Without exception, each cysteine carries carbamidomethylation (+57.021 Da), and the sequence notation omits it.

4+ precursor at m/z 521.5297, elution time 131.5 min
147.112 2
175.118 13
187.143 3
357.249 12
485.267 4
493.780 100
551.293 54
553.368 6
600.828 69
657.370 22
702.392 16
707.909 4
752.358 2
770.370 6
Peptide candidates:
  FKEYTTLVDQRPVSMIR (90%)
Precursor error: -1.7 ppm; Share of listed intensity explained: 91%; Protein: Glutamate synthase [NADPH] large chain (gltB, Q88CV4); Precursor neutral mass: 2082.090 Da; Residues the ladder does not order: F1-T6, Q10-R11, P12-I16
Ions assigned: 175.118 y1; 485.267 y8-NH3^2; 493.780 y8^2; 551.293 y9^2; 600.828 y10^2; 657.370 y11^2; 702.392 y6; 752.358 b6-H2O; 770.370 b6

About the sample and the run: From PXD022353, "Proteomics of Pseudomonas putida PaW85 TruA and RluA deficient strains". The sample material stems from Pseudomonas putida KT2440. The sample: strain: PaW85 (KT2440 isogenic); material: whole cells; genotype: wild type; medium: M9 glucose + casamino acids; time: mid-log phase. The proteins were cleaved with trypsin. Recorded on LTQ Orbitrap XL.